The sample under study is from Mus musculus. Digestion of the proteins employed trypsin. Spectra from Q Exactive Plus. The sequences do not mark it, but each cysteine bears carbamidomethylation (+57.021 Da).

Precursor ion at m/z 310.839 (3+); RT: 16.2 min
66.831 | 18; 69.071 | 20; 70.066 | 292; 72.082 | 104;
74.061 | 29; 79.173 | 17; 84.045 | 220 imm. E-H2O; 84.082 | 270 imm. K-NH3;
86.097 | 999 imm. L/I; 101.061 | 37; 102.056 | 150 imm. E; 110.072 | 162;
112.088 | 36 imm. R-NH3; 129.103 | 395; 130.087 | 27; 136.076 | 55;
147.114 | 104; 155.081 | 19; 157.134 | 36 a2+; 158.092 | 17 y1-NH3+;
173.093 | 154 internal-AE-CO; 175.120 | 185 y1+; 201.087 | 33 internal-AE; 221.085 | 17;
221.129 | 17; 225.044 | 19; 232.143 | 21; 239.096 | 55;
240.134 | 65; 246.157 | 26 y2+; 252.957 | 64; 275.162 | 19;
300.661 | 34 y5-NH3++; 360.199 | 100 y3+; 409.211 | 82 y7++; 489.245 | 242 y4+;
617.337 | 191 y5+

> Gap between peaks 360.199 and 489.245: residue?
gap=129.046; residue=glutamate (E); residue mass=129.043

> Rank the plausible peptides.
LAEKENAR 99%

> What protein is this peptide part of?
Glucose 1,6-bisphosphate synthase (Pgm2l1, Q8CAA7), residues 319 to 326.

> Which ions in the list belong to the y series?
y1, y2, y3, y4, y5 and y7.

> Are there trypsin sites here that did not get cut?
1, after K4.